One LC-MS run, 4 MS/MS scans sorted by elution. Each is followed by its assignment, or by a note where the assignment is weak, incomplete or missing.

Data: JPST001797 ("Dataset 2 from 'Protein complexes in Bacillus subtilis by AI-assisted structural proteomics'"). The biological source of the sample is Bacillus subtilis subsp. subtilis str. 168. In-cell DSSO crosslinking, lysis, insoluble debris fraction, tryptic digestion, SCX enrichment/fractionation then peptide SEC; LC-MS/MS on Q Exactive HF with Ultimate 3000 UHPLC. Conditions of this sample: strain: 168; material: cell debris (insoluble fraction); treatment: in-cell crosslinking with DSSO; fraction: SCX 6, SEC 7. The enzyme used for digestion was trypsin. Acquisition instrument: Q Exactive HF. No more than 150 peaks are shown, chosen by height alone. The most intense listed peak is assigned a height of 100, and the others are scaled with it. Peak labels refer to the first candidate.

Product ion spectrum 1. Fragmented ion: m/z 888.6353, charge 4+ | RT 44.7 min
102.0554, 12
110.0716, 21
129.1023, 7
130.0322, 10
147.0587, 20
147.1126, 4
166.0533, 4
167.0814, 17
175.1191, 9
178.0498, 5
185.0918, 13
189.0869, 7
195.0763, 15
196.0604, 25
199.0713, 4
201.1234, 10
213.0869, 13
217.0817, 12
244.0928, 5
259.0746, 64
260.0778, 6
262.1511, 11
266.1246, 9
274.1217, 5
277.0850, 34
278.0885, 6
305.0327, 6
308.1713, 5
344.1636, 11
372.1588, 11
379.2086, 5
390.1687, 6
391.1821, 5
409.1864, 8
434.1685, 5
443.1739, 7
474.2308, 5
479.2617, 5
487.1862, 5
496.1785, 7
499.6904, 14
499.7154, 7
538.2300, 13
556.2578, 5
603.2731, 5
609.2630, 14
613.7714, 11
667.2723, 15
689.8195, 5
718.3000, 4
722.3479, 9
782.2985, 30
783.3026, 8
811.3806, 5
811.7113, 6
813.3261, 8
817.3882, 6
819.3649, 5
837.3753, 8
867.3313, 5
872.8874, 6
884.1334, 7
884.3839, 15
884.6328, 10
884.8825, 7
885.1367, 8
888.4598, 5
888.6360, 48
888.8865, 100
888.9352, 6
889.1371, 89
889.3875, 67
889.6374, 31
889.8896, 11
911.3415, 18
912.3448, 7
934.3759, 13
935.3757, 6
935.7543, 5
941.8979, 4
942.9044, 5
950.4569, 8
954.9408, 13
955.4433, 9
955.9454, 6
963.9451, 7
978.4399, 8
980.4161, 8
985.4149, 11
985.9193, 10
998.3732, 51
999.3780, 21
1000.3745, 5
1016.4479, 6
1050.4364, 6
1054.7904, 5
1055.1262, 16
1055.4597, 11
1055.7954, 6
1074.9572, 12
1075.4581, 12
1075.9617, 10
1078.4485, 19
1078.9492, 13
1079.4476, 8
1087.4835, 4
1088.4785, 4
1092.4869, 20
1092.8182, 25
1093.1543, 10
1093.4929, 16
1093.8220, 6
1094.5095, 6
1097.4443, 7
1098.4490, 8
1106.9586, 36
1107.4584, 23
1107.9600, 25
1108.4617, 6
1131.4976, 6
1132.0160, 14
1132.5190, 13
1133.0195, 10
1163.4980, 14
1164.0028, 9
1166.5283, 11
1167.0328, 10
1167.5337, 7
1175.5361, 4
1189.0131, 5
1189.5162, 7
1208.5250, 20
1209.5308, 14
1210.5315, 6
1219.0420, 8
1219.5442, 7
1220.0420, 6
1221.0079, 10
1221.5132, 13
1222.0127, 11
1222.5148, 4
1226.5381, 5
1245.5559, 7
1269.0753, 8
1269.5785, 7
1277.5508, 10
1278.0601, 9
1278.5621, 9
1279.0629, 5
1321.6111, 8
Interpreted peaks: 175.1191 y1+ +R, 262.1511 y2+ +S, 409.1864 y3+ +M[+15.9949], 538.2300 y4+ +E, 667.2723 y5+ +E, 782.2985 y6+ +D, 911.3415 y7+ +E, 998.3732 y8+ +S, 499.6904 y8++, 1097.4443 y9+ +V, 813.3261 y14++, 941.8979 y16++ +TR, 985.4149 y17++ +S, 1078.4485 y19++ +GE, 1106.9586 y20++ +G, 1163.4980 y21++ +I, 1221.0079 y22++ +D, 1277.5508 y23++ +I, 1016.4479 y28+++, 1054.7904 y29+++ +D, 1092.4869 y30+++ +I, 277.0850 b2+ +EM[+15.9949], 390.1687 b3+ +I, 443.1739 b8++, 499.7154 b9++ +I, 556.2578 b10++ +I, 1226.5381 b11+ +D, 613.7714 b11++, 963.9451 b18++, 474.2308 y4-CH4SO+, 603.2731 y5-CH4SO+, 718.3000 y6-CH4SO+, 934.3759 y8-CH4SO+, 1074.9572 y20-CH4SO++, 1098.4490 y20-NH3++, 1131.4976 y21-CH4SO++, 1189.0131 y22-CH4SO++, 1245.5559 y23-CH4SO++, 213.0869 b2-CH4SO+, 259.0746 b2-H2O+, 372.1588 b3-H2O+, 487.1862 b4-H2O+, 867.3313 b8-H2O+, 434.1685 b8-H2O++, 980.4161 b9-H2O+, 1208.5250 b11-H2O+, 1321.6111 b12-H2O+, 689.8195 b13-H2O++, 954.9408 b18-H2O++, 1132.0160 b22-H2O++, 1219.0420 b23-H2O++, 1269.0753 b24-NH3++, 102.0554 a1+, 884.1334 prec-H2O++++, 884.3839 prec-NH3++++, 888.6360 prec++++, 189.0869 internal ST, 199.0713 internal ES-H2O, 217.0817 internal ES, 244.0928 internal DGA, 266.1246 internal GAH, 274.1217 internal C[+71.0371]V, 379.2086 internal GAHI, 479.2617 internal HIID, 110.0716 Imm-H, 260.0778 b2-H2O+ 13C, 278.0885 b2+ 13C, 783.3026 y6+ 13C, 884.6328 prec-NH3++++ 13C, 884.8825 prec-NH3++++ 13C2, 885.1367 prec-NH3++++ 13C3, 888.8865 prec++++ 13C, 889.1371 prec++++ 13C2, 889.3875 prec++++ 13C3, 912.3448 y7+ 13C, 935.3757 y8-CH4SO+ 13C, 955.4433 b18-H2O++ 13C, 955.9454 b18-H2O++ 13C2, 985.9193 y17++ 13C, 999.3780 y8+ 13C, 1000.3745 y8+ 13C2, 1055.1262 y29+++ 13C, 1055.4597 y29+++ 13C2, 1055.7954 y29+++ 13C3, 1075.4581 y20-CH4SO++ 13C, 1075.9617 y20-CH4SO++ 13C2, 1078.9492 y19++ 13C, 1079.4476 y19++ 13C2, 1092.8182 y30+++ 13C, 1093.1543 y30+++ 13C2, 1093.4929 y30+++ 13C3, 1107.4584 y20++ 13C, 1107.9600 y20++ 13C2, 1108.4617 y20++ 13C3, 1132.5190 b22-H2O++ 13C, 1133.0195 b22-H2O++ 13C2, 1164.0028 y21++ 13C, 1189.5162 y22-CH4SO++ 13C, 1209.5308 b11-H2O+ 13C, 1210.5315 b11-H2O+ 13C2, 1219.5442 b23-H2O++ 13C, 1220.0420 b23-H2O++ 13C2, 1221.5132 y22++ 13C, 1222.0127 y22++ 13C2, 1222.5148 y22++ 13C3, 1269.5785 b24-NH3++ 13C, 1278.0601 y23++ 13C, 1278.5621 y23++ 13C2, 1279.0629 y23++ 13C3
Hits:
- EM[+15.9949]IDDGAHIIDIGGESTRPGAEC[+71.0371]VSEDEEM[+15.9949]SR | 0.90
From protein: Dihydropteroate synthase (sul, P28822); Neutral mass: 3550.512 Da

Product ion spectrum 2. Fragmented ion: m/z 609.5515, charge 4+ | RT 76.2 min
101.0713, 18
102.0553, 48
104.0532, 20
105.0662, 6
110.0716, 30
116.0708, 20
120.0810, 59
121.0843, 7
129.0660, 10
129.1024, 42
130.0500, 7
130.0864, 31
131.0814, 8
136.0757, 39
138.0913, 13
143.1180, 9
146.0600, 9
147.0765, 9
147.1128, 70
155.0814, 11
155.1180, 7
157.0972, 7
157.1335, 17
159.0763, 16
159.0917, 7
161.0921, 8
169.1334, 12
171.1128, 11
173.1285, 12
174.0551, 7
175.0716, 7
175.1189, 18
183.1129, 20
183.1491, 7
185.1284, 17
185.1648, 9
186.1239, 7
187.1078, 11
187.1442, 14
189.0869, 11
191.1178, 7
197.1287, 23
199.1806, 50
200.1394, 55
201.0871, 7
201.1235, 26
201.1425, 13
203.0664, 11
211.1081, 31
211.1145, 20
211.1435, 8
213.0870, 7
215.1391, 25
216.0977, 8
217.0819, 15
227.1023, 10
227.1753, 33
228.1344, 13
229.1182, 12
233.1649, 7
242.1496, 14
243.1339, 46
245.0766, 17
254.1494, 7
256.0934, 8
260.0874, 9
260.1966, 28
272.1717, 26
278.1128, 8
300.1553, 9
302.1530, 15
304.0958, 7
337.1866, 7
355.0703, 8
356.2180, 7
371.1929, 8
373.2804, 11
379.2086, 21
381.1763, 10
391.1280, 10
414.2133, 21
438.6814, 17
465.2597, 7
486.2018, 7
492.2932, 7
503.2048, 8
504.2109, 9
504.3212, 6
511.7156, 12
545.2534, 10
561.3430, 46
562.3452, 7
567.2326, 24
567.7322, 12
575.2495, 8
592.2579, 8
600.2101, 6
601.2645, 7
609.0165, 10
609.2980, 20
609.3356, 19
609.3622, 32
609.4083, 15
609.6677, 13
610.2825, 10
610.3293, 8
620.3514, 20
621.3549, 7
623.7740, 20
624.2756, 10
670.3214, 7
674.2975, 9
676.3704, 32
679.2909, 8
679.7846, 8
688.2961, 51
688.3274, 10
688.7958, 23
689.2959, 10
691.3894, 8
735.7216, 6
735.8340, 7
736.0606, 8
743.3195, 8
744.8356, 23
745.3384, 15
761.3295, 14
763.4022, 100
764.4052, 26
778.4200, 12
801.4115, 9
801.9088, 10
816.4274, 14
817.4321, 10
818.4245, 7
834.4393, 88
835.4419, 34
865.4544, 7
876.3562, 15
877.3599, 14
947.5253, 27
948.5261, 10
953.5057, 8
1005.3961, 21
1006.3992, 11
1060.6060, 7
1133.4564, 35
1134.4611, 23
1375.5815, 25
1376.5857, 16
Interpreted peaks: 147.1128 y1+ +K, 260.1966 y2+ +I, 373.2804 y3+ +L, 187.1442 y3++, 504.3212 y4+ +M, 561.3430 y5+ +G, 676.3704 y6+ +D, 763.4022 y7+ +S, 834.4393 y8+ +A, 947.5253 y9+ +L, 1060.6060 y10+ +L, 414.2133 b3+ +LYH, 545.2534 b4+ +M, 761.3295 b6+ +SE, 876.3562 b7+ +D, 438.6814 b7++, 1005.3961 b8+ +E, 503.2048 b8++, 1133.4564 b9+ +Q, 567.2326 b9++, 623.7740 b10++ +L, 1375.5815 b11+ +E, 688.2961 b11++, 744.8356 b12++ +L, 129.1024 y1-H2O+, 130.0864 y1-NH3+, 816.4274 y8-H2O+, 465.2597 y9-H2O++, 743.3195 b6-H2O+, 679.2909 b11-H2O++, 679.7846 b11-NH3++, 735.8340 b12-H2O++, 131.0814 internal AS-CO, 157.1335 internal LA-CO, 159.0763 internal AS, 175.0716 internal SD-CO, 185.1284 internal LA, 189.0869 internal SE-CO, 199.1806 internal LL-CO, 203.0664 internal SD, 215.1391 internal LE-CO, 217.0819 internal SE, 227.1753 internal LL, 242.1496 internal QL, 243.1339 internal LE, 245.0766 internal ED, 260.0874 internal SDG, 302.1530 internal GML, 304.0958 internal DGM, 356.2180 internal LEL, 371.1929 internal EQL, 391.1280 internal SDGM, 101.0713 Imm-Q, 102.0553 Imm-E, 104.0532 Imm-M, 110.0716 Imm-H, 136.0757 Imm-Y, 562.3452 y5+ 13C, 567.7322 b9++ 13C, 624.2756 b10++ 13C, 688.7958 b11++ 13C, 689.2959 b11++ 13C2, 745.3384 b12++ 13C, 764.4052 y7+ 13C, 817.4321 y8-H2O+ 13C, 835.4419 y8+ 13C, 877.3599 b7+ 13C, 948.5261 y9+ 13C, 1006.3992 b8+ 13C, 1134.4611 b9+ 13C, 1376.5857 b11+ 13C
Hits:
- LYHMSEDEQLELLASDGMLIK | 0.99
Formula: C106H171N25O36S2; Theoretical neutral mass: 2434.1760 Da; Explained intensity: 61%; Cleavages seen: 17 of 20; From protein: Uncharacterized protein YusI (yusI, O32175); Neutral mass: 2434.177 Da

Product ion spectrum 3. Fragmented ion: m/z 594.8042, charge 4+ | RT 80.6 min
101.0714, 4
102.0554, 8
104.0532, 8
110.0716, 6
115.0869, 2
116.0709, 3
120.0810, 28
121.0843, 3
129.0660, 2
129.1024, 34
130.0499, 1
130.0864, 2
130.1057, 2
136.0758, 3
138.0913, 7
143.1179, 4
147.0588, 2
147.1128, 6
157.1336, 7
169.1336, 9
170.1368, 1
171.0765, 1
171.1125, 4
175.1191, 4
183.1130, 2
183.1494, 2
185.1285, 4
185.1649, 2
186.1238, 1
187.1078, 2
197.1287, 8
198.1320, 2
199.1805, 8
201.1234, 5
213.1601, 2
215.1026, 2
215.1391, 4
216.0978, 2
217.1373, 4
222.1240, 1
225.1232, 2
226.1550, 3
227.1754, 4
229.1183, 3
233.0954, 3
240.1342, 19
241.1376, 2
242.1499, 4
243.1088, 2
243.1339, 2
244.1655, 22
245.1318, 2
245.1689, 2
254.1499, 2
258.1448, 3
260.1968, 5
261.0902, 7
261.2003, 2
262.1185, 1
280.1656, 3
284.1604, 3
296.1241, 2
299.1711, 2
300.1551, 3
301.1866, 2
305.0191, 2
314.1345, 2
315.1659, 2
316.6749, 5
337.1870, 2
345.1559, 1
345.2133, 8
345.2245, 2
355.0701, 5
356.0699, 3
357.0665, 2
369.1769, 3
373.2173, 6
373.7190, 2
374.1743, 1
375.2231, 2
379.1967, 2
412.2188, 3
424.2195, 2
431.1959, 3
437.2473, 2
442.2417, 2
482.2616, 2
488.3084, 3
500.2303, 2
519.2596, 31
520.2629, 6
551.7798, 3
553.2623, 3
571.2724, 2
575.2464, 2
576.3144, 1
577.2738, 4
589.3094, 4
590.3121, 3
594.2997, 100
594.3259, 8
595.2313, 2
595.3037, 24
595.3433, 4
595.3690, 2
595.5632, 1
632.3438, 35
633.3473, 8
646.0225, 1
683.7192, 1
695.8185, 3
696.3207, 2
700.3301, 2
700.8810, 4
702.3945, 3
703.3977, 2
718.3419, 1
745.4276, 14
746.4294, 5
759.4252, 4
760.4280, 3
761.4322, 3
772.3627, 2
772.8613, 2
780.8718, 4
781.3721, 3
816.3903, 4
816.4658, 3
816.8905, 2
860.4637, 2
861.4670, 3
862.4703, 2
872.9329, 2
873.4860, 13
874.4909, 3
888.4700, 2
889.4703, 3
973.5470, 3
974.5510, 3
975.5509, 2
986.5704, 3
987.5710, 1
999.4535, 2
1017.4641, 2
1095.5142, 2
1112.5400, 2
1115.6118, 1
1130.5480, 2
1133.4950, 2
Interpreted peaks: 147.1128 y1+ +K, 244.1655 y2+ +P, 345.2133 y3+ +T, 519.2596 y4+ +C[+71.0371], 632.3438 y5+ +I, 316.6749 y5++, 745.4276 y6+ +L, 373.2173 y6++, 816.4658 y7+ +A, 873.4860 y8+ +G, 437.2473 y8++, 986.5704 y9+ +L, 1115.6118 y10+ +E, 258.1448 b2+ +EK, 571.2724 b5+ +PSE, 718.3419 b6+ +F, 1017.4641 b9+ +NQG, 1130.5480 b10+ +L, 695.8185 b12++ +ME, 780.8718 b14++ +LG, 816.3903 b15++ +A, 872.9329 b16++ +L, 129.1024 y1-H2O+, 130.0864 y1-NH3+, 226.1550 y2-H2O+, 240.1342 b2-H2O+, 337.1870 b3-H2O+, 424.2195 b4-H2O+, 553.2623 b5-H2O+, 700.3301 b6-H2O+, 999.4535 b9-H2O+, 500.2303 b9-H2O++, 1112.5400 b10-H2O+, 772.3627 b14-NH3++, 102.0554 a1+, 129.0660 internal GA, 143.1179 internal GL-CO, 157.1336 internal AL-CO, 171.1125 internal GL, 185.1285 internal AL, 199.1805 internal LI-CO, 215.1391 internal EL-CO, 217.1373 internal LM-CO, 225.1232 internal EL-H2O, 227.1754 internal LI, 233.0954 internal ME-CO, 242.1499 internal LGA, 243.1088 internal NQ, 243.1339 internal EL, 245.1318 internal LM, 261.0902 internal ME, 262.1185 internal FN, 296.1241 internal PSE-H2O, 299.1711 internal QGL, 300.1551 internal ELG, 314.1345 internal PSE, 374.1743 internal LME, 431.1959 internal GLME, 575.2464 internal PSEFN, 101.0714 Imm-Q, 104.0532 Imm-M, 120.0810 Imm-F, 121.0843 Imm-F 13C, 130.1057 y1-H2O+ 13C, 241.1376 b2-H2O+ 13C, 245.1689 y2+ 13C, 373.7190 y6++ 13C, 520.2629 y4+ 13C, 633.3473 y5+ 13C, 696.3207 b12++ 13C, 746.4294 y6+ 13C, 772.8613 b14-NH3++ 13C, 781.3721 b14++ 13C, 816.8905 b15++ 13C, 874.4909 y8+ 13C, 987.5710 y9+ 13C
Hits:
- EKPSEFNQGLMELGALIC[+71.0371]TPK | 0.90
From protein: Adenine DNA glycosylase (mutY, O31584); Neutral mass: 2375.188 Da

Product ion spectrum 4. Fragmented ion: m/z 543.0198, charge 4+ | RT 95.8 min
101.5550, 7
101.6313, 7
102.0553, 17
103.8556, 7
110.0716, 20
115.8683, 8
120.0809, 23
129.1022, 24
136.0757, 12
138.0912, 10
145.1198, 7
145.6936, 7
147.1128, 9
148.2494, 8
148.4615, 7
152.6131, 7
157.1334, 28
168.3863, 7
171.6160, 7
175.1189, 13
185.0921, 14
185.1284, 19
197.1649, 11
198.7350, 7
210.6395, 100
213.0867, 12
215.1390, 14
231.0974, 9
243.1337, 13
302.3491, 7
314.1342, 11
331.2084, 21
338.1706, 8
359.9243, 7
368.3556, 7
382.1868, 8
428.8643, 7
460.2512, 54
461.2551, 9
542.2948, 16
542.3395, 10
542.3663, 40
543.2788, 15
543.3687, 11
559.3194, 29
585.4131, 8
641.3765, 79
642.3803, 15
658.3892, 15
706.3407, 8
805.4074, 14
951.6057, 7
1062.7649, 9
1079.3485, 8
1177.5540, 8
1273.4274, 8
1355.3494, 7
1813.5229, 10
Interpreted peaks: 175.1189 y1+ +R, 331.2084 y3+ +GV, 460.2512 y4+ +E, 559.3194 y5+ +V, 658.3892 y6+ +V, 706.3407 b6+, 805.4074 b7+ +V, 102.0553 Imm-E, 136.0757 Imm-Y, 461.2551 y4+ 13C
Hits:
- GYKLEDVLEEMGM[Oxidation]VVEGVR | 0.45
- GYKLEDVLEEM[Oxidation]GMVVEGVR | 0.40
The peaks do not settle the modification site.
From protein: Glycerol-3-phosphate dehydrogenase [NAD(P)+] (gpsA, P46919); Neutral mass: 2168.050 Da